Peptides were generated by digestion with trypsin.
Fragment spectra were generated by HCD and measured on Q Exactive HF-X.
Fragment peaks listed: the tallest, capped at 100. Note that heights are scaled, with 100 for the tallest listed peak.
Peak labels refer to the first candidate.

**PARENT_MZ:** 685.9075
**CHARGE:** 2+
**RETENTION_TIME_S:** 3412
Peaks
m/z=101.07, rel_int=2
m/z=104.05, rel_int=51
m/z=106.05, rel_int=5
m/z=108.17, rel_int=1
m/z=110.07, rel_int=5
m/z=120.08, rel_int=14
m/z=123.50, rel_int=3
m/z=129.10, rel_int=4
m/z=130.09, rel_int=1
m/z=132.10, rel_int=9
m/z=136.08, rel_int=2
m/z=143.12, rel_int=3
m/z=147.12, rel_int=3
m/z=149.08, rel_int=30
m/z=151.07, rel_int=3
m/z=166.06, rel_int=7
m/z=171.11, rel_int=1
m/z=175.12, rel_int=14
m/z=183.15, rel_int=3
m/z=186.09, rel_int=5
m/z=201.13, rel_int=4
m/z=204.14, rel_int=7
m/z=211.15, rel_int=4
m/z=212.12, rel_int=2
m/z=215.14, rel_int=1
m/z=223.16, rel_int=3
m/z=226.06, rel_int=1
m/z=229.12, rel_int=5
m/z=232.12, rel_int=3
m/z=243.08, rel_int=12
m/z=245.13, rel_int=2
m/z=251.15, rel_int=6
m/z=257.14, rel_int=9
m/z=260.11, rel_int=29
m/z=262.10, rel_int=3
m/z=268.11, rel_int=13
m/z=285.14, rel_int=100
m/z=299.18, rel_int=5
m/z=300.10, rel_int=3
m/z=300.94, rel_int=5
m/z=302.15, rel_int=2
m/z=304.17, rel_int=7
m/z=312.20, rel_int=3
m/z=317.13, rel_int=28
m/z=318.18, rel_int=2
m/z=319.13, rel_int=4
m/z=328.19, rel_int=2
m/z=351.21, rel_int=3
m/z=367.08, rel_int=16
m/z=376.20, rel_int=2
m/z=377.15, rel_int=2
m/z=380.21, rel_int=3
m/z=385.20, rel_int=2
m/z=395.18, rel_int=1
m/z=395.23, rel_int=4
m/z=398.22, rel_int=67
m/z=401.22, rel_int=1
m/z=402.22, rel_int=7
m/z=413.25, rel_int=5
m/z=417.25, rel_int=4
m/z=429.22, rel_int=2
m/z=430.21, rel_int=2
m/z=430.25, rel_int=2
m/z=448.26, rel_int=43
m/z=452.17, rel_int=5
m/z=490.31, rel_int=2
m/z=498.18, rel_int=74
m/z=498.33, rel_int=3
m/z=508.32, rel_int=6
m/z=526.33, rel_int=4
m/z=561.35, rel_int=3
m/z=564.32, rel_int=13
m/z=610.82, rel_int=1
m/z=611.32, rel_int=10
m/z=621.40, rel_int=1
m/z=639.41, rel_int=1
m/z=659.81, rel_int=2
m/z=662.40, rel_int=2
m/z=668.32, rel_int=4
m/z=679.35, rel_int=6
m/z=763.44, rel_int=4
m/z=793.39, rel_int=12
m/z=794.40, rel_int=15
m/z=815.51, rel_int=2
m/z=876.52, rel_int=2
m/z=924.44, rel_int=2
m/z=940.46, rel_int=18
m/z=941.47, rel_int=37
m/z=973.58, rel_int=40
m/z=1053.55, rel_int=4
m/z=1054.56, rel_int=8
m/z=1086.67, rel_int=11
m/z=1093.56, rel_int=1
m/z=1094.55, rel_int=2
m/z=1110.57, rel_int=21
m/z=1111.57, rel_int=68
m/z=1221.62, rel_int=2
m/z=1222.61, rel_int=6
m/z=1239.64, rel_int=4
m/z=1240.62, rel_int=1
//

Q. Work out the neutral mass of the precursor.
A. 1369.800 Da, where the mass equals 2 times (m/z − 1.00728).

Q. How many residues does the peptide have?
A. A total of 12 residues.

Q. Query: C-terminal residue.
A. Lysine, written K.

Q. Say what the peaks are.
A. 110.07 [H immonium], 120.08 [F immonium], 129.10 [y1-18], 130.09 [y1-17], 147.12 [y1], 204.14 [y2], 257.14 [a2], 285.14 [b2], 302.15 [PFG internal], 312.20 [PIT internal], 351.21 [y3], 380.21 [b3-18], 398.22 [b3], 413.25 [PITT internal], 430.25 [y4-18], 448.26 [y4], 526.33 [PITTL internal], 662.40 [y6], 763.44 [y7], 973.58 [y9], 1086.67 [y10]

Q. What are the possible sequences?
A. FHLPITTLPFGK
P(correct): 0.99

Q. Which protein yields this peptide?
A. Alpha-keto-acid decarboxylase (CKN69_04060, A0A7Z8D0E1, Carnobacterium divergens), residues 232 to 243.